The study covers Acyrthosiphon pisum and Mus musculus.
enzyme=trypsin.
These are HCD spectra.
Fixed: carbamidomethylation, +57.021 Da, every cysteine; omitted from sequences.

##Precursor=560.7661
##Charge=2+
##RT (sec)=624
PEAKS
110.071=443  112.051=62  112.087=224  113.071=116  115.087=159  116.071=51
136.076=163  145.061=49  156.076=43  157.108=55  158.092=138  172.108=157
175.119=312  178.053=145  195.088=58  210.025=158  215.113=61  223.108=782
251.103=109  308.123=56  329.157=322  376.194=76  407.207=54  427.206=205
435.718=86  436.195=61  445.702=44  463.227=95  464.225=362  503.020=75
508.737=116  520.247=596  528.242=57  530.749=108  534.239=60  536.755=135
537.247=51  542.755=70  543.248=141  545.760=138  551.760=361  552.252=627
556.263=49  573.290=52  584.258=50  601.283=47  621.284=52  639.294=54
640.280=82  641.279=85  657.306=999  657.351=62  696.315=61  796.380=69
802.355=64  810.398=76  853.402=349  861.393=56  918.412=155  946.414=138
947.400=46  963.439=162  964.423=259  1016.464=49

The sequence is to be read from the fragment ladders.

Converting the precursor at m/z 560.7661 (2+) to neutral mass gives 1119.518 Da.

y ladder as read from the C-terminus, with water plus a proton (19.018) as the base:
y1 175.119: +156.101 = R
y(n) 376.194: +201.075 = maybe N + S; order not shown
y(n) 463.227: +87.033 = S
y(n) 520.247: +57.020 = G
y(n) 657.306: +137.059 = H
Delta (MH+ - last y): 463.22 = a gap of unknown composition

Here is the b series, read from the N-terminus and starting from a proton (1.007):
b2 251.103: +250.096 = maybe S + Y; order not shown
b3 308.123: +57.020 = G
b4 464.225: +156.102 = R
b5 601.283: +137.058 = H
b(n) 802.355: +201.072 = maybe N + S; order not shown
b(n) 946.414: +144.059 = maybe G + S; order not shown
Delta mass, final b ion to full peptide (MH+ minus water): 156.10 = R

Between the cleavages of b 802.355 and y 376.194, by the precursor mass: 57.02 = G

Together the steps give [gap 250.096]GRHGSG[gap 144.059]R, with each open stretch written as its mass.

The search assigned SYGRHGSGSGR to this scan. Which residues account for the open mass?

250.096 Da is SY, whose residues add up to 250.095.
144.059 Da is SG, whose residues add up to 144.053.
Its calculated mass is 1119.517 Da, and the precursor gives 1119.518.

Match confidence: 0.99
Interpreted peaks: 175.119 (y1) | 376.194 (y4) | 463.227 (y5) | 520.247 (y6) | 657.306 (y7) | 329.157 (y7++) | 407.207 (y8++) | 435.718 (y9++) | 251.103 (b2) | 308.123 (b3) | 464.225 (b4) | 601.283 (b5) | 802.355 (b8) | 946.414 (b10) | 157.108 (y1-H2O) | 158.092 (y1-NH3) | 215.113 (y2-NH3) | 639.294 (y7-H2O) | 640.280 (y7-NH3) | 796.380 (y8-NH3) | 853.402 (y9-NH3) | 427.206 (y9-NH3++) | 1016.464 (y10-NH3) | 508.737 (y10-NH3++) | 584.258 (b5-NH3) | 641.279 (b6-NH3) | 436.195 (b9-H2O++) | 223.108 (a2) | 573.290 (a5) | 918.412 (a10) | 551.760 (precursor-H2O++) | 552.252 (precursor-NH3++) | 145.061 (int GS) | 195.088 (int HG) | 110.071 (Imm-H) | 112.087 (Imm-R-NH3) | 136.076 (Imm-Y)